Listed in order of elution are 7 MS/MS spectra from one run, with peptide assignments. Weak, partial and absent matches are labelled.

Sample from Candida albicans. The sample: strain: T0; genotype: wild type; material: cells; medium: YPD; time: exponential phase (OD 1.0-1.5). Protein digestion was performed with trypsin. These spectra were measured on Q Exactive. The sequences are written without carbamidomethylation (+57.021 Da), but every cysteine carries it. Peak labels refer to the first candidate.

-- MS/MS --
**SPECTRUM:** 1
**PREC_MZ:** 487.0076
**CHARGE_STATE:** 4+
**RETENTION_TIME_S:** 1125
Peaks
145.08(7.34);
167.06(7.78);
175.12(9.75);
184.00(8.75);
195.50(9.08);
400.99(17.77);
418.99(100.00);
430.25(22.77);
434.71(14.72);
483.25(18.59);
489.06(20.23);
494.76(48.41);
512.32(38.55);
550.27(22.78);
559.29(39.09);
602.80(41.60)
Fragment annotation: 175.12 -> y1 +R | 430.25 -> y7²⁺ | 494.76 -> y8²⁺ +E | 559.29 -> y9²⁺ +E | 602.80 -> y10²⁺ +S | 512.32 -> b4 | 550.27 -> y9-H2O²⁺
Shortlist:
1. LRIEQTSEEAKAREER	good, 90%

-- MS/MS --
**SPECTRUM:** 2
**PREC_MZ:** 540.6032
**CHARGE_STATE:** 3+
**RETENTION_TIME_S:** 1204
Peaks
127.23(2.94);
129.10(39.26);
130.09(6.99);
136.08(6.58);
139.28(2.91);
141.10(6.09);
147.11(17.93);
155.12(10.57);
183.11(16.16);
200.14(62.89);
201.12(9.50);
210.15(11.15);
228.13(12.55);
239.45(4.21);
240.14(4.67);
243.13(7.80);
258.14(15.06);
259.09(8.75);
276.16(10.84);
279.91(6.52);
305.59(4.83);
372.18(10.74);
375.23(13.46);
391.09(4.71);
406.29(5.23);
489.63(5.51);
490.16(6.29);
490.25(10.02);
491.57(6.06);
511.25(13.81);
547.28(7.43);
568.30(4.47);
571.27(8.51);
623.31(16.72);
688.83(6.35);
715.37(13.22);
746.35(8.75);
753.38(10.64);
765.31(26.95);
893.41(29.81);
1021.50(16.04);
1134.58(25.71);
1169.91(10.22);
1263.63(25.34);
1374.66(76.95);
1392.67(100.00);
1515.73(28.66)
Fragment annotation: 147.11 -> y1 +K | 276.16 -> y2 +E | 375.23 -> y3 +V | 490.25 -> y4 +D | 765.31 -> y6 +CD | 893.41 -> y7 +K | 1021.50 -> y8 +K | 511.25 -> y8²⁺ | 1134.58 -> y9 +I | 1263.63 -> y10 +E | 1392.67 -> y11 +E | 753.38 -> y12²⁺ +L | 228.13 -> b2 +NL | 129.10 -> y1-H2O | 130.09 -> y1-NH3 | 258.14 -> y2-H2O | 623.31 -> y10-H2O²⁺ | 1374.66 -> y11-H2O | 200.14 -> a2 | 243.13 -> internal-LE | 259.09 -> internal-EE | 372.18 -> internal-LEE | 391.09 -> internal-CDD | 490.16 -> internal-CDDV
Shortlist:
1. NLEEIKKCDDVEK	firm, 99%

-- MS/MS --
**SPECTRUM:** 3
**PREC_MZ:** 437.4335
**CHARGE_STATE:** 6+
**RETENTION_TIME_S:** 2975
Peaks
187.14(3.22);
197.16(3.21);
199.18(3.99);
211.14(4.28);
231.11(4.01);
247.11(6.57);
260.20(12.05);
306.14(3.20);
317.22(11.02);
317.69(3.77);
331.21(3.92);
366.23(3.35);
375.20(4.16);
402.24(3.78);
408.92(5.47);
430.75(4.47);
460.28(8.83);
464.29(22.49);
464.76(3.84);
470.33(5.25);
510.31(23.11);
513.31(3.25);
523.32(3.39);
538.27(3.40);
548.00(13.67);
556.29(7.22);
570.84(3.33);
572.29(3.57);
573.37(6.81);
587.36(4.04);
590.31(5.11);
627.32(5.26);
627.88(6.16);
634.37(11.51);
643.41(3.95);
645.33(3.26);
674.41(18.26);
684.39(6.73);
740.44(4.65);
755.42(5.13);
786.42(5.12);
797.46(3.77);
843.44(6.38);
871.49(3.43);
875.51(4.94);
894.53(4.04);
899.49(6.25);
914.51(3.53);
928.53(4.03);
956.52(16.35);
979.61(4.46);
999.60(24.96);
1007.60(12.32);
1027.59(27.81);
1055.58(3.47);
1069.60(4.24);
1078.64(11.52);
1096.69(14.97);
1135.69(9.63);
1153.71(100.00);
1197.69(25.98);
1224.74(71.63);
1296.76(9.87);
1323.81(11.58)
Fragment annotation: 260.20 -> y2 +LK | 187.14 -> y3²⁺ +L | 470.33 -> y4 +P | 1096.69 -> y10 | 366.23 -> y10³⁺ | 1153.71 -> y11 +G | 1224.74 -> y12 +A | 408.92 -> y12³⁺ | 1323.81 -> y13 +V | 928.53 -> b9 | 464.76 -> b9²⁺ | 1027.59 -> b10 +V | 570.84 -> b11²⁺ +I | 1197.69 -> b12 +G | 1296.76 -> b13 +V | 1135.69 -> y11-H2O | 979.61 -> y20-H2O²⁺ | 999.60 -> a10 | 211.14 -> internal-PL | 513.31 -> internal-RIDK
Shortlist:
1. KIISSDARGVIGVVAGGGRIDKPLLK	good, 90%

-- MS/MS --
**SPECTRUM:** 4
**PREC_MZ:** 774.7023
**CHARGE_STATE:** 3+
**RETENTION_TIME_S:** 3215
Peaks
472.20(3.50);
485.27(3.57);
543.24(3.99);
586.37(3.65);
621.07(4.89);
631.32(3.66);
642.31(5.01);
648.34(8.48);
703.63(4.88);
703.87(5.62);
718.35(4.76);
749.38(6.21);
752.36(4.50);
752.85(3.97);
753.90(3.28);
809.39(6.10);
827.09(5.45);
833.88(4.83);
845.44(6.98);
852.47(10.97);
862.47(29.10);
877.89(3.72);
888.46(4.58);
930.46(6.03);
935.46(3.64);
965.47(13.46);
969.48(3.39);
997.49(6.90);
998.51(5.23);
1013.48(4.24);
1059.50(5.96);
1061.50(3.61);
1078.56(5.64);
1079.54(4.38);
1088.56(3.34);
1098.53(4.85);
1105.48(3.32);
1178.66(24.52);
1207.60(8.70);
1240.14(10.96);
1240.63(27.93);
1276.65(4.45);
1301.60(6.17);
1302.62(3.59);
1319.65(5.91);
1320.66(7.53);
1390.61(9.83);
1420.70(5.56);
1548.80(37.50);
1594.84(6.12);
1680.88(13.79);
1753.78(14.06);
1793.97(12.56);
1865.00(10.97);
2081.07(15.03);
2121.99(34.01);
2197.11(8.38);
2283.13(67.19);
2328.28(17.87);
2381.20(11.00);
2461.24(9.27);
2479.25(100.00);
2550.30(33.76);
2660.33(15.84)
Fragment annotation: 718.35 -> y7 | 1390.61 -> y13 | 833.88 -> y15²⁺ +YI | 1753.78 -> y16 +S | 2121.99 -> y20 | 1061.50 -> y20²⁺
Shortlist:
1. SIPSALSYIGADEYHGSQAEAR	tentative, 60%
Probable co-eluting peptide: NDIEIGVATEGEFR/2 at m/z 775.38, with 472.20 -> b4 | 642.31 -> b6 | 965.47 -> y9 | 1078.56 -> y10 | 1207.60 -> y11

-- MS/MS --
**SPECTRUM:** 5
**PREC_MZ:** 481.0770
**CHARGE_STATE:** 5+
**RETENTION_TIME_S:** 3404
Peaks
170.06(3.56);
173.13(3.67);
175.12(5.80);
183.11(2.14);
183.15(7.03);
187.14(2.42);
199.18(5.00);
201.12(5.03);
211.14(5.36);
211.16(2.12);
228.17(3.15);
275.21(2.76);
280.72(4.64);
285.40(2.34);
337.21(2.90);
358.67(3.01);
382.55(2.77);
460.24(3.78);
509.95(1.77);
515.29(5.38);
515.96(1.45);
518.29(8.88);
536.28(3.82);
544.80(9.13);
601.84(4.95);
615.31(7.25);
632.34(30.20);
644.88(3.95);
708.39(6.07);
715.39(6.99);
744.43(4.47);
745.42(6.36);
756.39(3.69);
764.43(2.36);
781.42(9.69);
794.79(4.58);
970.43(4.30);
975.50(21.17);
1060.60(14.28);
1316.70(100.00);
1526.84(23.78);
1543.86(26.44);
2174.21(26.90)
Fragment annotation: 518.29 -> y4 | 632.34 -> y5 +N | 745.42 -> y6 +I | 2174.21 -> y19 | 228.17 -> b2 +KV | 382.55 -> b10³⁺ | 601.84 -> b11²⁺ +G | 1543.86 -> b14 +ILD | 515.29 -> b14³⁺ | 615.31 -> y5-NH3 | 211.14 -> b2-NH3 | 1526.84 -> b14-NH3
Shortlist:
1. KVPLRDGIEHGILDLINNKEK	good, 90%

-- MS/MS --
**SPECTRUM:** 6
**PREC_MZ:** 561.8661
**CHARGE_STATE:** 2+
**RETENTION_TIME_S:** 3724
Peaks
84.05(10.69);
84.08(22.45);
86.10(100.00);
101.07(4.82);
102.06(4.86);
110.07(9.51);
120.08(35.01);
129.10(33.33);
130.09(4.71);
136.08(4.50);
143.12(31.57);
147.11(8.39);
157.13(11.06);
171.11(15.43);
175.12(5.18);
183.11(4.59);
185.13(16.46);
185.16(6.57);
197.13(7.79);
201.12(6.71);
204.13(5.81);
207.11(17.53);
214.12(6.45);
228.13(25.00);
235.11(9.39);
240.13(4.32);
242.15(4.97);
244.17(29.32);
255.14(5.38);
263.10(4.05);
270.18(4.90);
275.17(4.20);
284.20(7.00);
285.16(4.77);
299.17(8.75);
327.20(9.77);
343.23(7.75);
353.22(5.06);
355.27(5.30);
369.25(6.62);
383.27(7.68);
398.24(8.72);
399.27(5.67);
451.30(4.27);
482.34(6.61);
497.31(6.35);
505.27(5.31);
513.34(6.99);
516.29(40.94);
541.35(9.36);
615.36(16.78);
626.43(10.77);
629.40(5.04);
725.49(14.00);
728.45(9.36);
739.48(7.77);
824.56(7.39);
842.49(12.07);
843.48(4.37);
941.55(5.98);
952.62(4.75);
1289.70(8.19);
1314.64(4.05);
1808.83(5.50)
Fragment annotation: 147.11 -> y1 +K | 244.17 -> y2 +P | 343.23 -> y3 +V | 513.34 -> y5 +GI | 626.43 -> y6 +I | 725.49 -> y7 +V | 824.56 -> y8 +V | 952.62 -> y10 +GA | 171.11 -> b2 +GL | 228.13 -> b3 +G | 299.17 -> b4 +A | 398.24 -> b5 +V | 497.31 -> b6 +V | 129.10 -> y1-H2O | 130.09 -> y1-NH3 | 143.12 -> a2 | 242.15 -> internal-LGA | 270.18 -> internal-AVV | 284.20 -> internal-IGI | 327.20 -> internal-GAVV | 369.25 -> internal-VVIG | 383.27 -> internal-AVVI | 84.08 -> immonium K-NH3 | 86.10 -> immonium L/I
Shortlist:
1. GLGAVVIGIVPK	firm, 99%

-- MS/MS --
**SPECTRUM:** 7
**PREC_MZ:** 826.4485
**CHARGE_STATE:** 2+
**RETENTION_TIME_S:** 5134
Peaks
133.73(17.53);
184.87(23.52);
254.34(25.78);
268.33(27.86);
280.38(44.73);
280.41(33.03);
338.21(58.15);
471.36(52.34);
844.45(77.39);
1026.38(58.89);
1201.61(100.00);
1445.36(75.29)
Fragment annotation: 844.45 -> y7 | 1201.61 -> y10 +DEI | 338.21 -> b3 +(pyro)-QIL
Shortlist:
1. (pyro)-QILIDEINELNLNK	tentative, 60%